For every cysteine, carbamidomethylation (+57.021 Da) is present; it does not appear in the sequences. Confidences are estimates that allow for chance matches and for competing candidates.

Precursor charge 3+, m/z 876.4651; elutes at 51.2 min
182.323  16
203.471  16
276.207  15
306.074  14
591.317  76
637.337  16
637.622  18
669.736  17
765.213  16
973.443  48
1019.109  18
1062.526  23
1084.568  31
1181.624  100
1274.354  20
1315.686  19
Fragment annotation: 591.317: y12 2+ | 1062.526: b10 | 1084.568: y11 | 1181.624: y12 | 1315.686: b13-H2O
Peptide call: LQLGPAYGDFLASLPPNPSTSALAAR, tentative
Measured neutral mass: 2626.373 Da

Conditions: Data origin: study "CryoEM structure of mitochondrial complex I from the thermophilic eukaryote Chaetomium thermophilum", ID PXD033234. organism=Thermochaetoides thermophila. Purified complex I reduced with TCEP, alkylated with IAA, digested on S-Trap, C18 desalted; nanoLC on 50 cm C18 column, 45 min gradient, Orbitrap Fusion Lumos data-dependent HCD. Recorded for this sample: material: purified mitochondrial complex I. The peptides come from proteins digested with trypsin. Fragmentation by HCD; spectra measured on Orbitrap Fusion Lumos.